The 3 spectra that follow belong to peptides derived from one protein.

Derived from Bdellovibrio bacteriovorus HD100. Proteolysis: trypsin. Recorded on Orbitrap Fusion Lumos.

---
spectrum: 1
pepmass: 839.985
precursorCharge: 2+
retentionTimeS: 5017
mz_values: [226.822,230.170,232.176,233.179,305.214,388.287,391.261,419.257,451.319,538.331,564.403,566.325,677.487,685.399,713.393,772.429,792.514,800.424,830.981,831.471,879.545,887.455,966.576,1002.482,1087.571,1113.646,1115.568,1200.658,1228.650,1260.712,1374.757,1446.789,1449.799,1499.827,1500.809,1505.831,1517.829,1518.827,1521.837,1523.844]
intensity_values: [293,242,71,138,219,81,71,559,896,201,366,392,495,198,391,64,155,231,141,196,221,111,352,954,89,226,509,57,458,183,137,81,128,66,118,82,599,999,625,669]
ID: (tmtpro)-NFFSSDLLK(tmtpro)
P(correct): 99%
Fragment matches: 451.319 [y1]; 564.403 [y2]; 677.487 [y3]; 792.514 [y4]; 879.545 [y5]; 966.576 [y6]; 1113.646 [y7]; 1260.712 [y8]; 419.257 [b1]; 566.325 [b2]; 713.393 [b3]; 800.424 [b4]; 887.455 [b5]; 1002.482 [b6]; 1115.568 [b7]; 1228.650 [b8]; 391.261 [a1]; 538.331 [a2]; 685.399 [a3]; 772.429 [a4]; 1087.571 [a7]; 1200.658 [a8]; 830.981 [precursor-H2O²⁺]; 831.471 [precursor-NH3²⁺]; 305.214 [whole tag]

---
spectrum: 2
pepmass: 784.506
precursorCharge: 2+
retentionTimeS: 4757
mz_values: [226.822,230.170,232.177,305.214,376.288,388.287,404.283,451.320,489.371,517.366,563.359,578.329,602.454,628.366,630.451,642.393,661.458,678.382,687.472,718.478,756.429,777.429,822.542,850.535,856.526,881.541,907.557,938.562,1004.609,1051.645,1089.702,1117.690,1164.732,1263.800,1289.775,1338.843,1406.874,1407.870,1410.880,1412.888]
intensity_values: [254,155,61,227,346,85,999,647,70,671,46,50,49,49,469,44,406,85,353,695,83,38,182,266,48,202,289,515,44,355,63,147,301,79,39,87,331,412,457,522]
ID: (tmtpro)-VILGYGPIK(tmtpro)
P(correct): 99%
Fragment matches: 451.320 [y1]; 661.458 [y3]; 718.478 [y4]; 881.541 [y5]; 938.562 [y6]; 1051.645 [y7]; 1164.732 [y8]; 404.283 [b1]; 517.366 [b2]; 630.451 [b3]; 687.472 [b4]; 850.535 [b5]; 907.557 [b6]; 1004.609 [b7]; 1117.690 [b8]; 376.288 [a1]; 489.371 [a2]; 602.454 [a3]; 822.542 [a5]; 1089.702 [a8]; 305.214 [whole tag]

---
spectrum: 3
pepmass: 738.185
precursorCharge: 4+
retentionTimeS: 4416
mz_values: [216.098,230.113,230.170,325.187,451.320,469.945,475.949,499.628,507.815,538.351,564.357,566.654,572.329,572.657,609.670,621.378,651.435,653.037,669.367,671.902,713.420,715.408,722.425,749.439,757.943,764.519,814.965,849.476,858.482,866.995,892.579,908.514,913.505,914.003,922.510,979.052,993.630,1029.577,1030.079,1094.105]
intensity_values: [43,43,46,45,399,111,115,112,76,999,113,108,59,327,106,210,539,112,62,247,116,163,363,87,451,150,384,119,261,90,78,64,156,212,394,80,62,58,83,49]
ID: (tmtpro)-K(tmtpro)YNLNTTANSQLTGALLSK(tmtpro)
P(correct): 99%
Fragment matches: 451.320 [y1]; 538.351 [y2]; 651.435 [y3]; 764.519 [y4]; 892.579 [y6]; 993.630 [y7]; 507.815 [b3²⁺]; 564.357 [b4²⁺]; 621.378 [b5²⁺]; 671.902 [b6²⁺]; 722.425 [b7²⁺]; 757.943 [b8²⁺]; 814.965 [b9²⁺]; 858.482 [b10²⁺]; 922.510 [b11²⁺]; 979.052 [b12²⁺]; 1029.577 [b13²⁺]; 713.420 [b7-H2O²⁺]; 849.476 [b10-H2O²⁺]; 913.505 [b11-H2O²⁺]; 914.003 [b11-NH3²⁺]; 216.098 [int. NT]; 230.113 [int. TGA]; 1030.079 [b13²⁺+i]

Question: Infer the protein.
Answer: Uncharacterized protein (Bd2726, Q6MJP4).

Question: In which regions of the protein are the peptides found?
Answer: VILGYGPIK (302-310), KYNLNTTANSQLTGALLSK (380-398), NFFSSDLLK (429-437).

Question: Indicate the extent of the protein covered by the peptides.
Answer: They cover 4% of the protein, 37 of its 924 residues.